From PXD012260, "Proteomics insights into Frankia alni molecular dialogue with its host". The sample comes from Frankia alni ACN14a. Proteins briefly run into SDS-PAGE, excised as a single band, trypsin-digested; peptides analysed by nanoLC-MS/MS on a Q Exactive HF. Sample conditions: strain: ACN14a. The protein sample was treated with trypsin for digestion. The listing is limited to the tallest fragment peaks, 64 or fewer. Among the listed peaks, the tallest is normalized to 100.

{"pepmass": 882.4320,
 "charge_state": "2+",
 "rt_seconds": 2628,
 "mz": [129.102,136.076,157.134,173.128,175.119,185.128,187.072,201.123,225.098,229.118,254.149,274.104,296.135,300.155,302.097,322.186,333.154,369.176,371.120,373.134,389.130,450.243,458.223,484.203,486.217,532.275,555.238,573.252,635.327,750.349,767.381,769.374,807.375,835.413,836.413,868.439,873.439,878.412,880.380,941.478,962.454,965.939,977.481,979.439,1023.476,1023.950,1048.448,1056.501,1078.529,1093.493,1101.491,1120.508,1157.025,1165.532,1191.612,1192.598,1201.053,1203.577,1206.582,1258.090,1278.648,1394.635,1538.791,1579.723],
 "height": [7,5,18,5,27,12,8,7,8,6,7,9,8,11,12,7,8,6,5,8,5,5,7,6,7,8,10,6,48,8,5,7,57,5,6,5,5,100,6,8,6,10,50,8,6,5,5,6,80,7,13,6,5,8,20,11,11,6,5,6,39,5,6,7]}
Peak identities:
175.119 → y(1)+ +R
322.186 → y(2)+ +F
450.243 → y(3)+ +Q
635.327 → y(5)+ +GQ
750.349 → y(6)+ +D
807.375 → y(7)+ +G
878.412 → y(8)+ +A
977.481 → y(9)+ +V
1078.529 → y(10)+ +T
1191.612 → y(11)+ +L
1278.648 → y(12)+ +S
1579.723 → y(15)+ +DGE
185.128 → b(2)+ +AL
300.155 → b(3)+ +D
486.217 → b(5)+ +GE
573.252 → b(6)+ +S
555.238 → b(6)-H2O+
769.374 → b(8)-H2O+
868.439 → b(9)-H2O+
157.134 → a(2)+
458.223 → a(5)+
173.128 → internal SL-CO
187.072 → internal GE
201.123 → internal SL
229.118 → internal LD
274.104 → internal GES
302.097 → internal DGE
389.130 → internal DGES
Best hit: ALDGESLTVAGDGQQFR, probability 0.99
Modified residues: none | Formula: C74H118N22O28 | Monoisotopic mass: 1762.8486 Da | Error: +0.5 ppm | Intensity explained: 70% | Cleavages seen: 13 of 16 | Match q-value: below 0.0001 | Source protein: UDP-glucose 4-epimerase (FRAAL0508, Q0RTB8)